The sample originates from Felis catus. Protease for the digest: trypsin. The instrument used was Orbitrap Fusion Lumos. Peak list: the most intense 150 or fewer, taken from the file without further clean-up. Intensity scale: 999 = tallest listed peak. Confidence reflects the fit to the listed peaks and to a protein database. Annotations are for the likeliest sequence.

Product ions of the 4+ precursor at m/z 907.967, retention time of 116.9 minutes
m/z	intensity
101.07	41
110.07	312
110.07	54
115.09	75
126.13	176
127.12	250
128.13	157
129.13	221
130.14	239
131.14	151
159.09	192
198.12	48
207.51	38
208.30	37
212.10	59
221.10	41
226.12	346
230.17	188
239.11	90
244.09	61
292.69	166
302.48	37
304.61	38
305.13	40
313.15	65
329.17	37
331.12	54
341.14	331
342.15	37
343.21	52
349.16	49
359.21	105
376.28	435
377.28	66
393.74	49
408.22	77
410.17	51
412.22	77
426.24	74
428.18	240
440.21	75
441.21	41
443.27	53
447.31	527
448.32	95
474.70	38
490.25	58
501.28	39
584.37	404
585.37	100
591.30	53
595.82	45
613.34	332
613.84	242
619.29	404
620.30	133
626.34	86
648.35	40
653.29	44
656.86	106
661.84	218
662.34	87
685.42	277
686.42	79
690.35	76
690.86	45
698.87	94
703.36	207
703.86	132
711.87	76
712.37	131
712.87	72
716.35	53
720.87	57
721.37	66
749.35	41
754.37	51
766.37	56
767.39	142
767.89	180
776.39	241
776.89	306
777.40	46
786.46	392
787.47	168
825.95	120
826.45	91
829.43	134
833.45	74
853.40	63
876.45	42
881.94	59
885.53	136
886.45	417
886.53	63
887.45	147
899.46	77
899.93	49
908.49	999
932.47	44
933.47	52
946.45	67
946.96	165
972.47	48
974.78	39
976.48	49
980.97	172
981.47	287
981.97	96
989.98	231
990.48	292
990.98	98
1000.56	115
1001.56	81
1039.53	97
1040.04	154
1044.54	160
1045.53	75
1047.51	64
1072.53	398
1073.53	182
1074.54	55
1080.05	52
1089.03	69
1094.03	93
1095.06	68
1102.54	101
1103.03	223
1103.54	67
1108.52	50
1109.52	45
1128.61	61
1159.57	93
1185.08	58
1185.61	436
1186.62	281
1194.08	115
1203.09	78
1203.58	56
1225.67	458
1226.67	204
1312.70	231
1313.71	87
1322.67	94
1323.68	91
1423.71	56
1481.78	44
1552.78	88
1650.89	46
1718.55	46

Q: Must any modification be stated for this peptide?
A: Yes, record a TMT 6/10/11-plex tag on the N-terminus and a TMT 6/10/11-plex tag on K28.

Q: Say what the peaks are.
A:
y1+	376.28
y2+	447.31
y3+	584.37
y3++	292.69
y4+	685.42
y4++	343.21
y5+	786.46
y5++	393.74
y6+	885.53
y6++	443.27
y7+	1000.56
y8+	1128.61
y9+	1225.67
y9++	613.34
y10+	1312.70
y10++	656.86
y13+	1650.89
y13++	825.95
y17++	1039.53
b1+	359.21
b2+	490.25
b3+	619.29
b4+	716.35
b5+	829.43
b6+	886.45
b7+	1072.53
b8+	1185.61
b9+	1322.67
b9++	661.84
b10++	712.37
b11++	776.39
b13++	881.94
b14++	946.45
b15++	989.98
b17++	1102.54
y18-NH3++	1095.06
b10-H2O++	703.36
b11-H2O++	767.39
b15-H2O++	980.97
b17-NH3++	1094.03
b19-NH3++	1194.08
a3+	591.30
a7+	1044.54
internal QP-CO	198.12
internal PN	212.10
internal HT-H2O	221.10
internal QP	226.12
internal HT	239.11
internal NE	244.09
internal SPQ	313.15
internal NES	331.12
internal PNE	341.14
internal SPQL	426.24
internal PNES	428.18
internal PQDV	440.21
internal PNESPQ	653.29
immonium Q	101.07
immonium H	110.07
immonium W	159.09
intact tag	230.17
tag reporter	126.13
tag reporter	127.12
tag reporter	128.13
tag reporter	129.13
tag reporter	130.14
tag reporter	131.14
internal PNE 13C	342.15
y1+ 13C	377.28
internal PQDV 13C	441.21
y2+ 13C	448.32
y3+ 13C	585.37
y9++ 13C	613.84
b3+ 13C	620.30
b9++ 13C	662.34
y4+ 13C	686.42
b10-H2O++ 13C	703.86
b10++ 13C	712.87
b11-H2O++ 13C	767.89
b11++ 13C	776.89
b11++ 13C2	777.40
y5+ 13C	787.47
y13++ 13C	826.45
y6+ 13C	886.53
b6+ 13C	887.45
b15-H2O++ 13C	981.47
b15-H2O++ 13C2	981.97
b15++ 13C	990.48
b15++ 13C2	990.98
y7+ 13C	1001.56
y17++ 13C	1040.04
a7+ 13C	1045.53
b7+ 13C	1073.53
b7+ 13C2	1074.54
b17++ 13C	1103.03
b17++ 13C2	1103.54
b8+ 13C	1186.62
y9+ 13C	1226.67
y10+ 13C	1313.71
b9+ 13C	1323.68

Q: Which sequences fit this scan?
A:
1. [+229.1629]-EMEPLGWIHTQPNESPQLSPQDVTTHAK[+229.1629]: 99%

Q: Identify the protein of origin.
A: MPN domain-containing protein (PRPF8, A0ABI8AJX8), residues 2206 to 2233.

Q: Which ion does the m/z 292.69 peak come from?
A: m/z 292.69 is identified as y3++, representing the last 3 residues (HAK), charge 2+.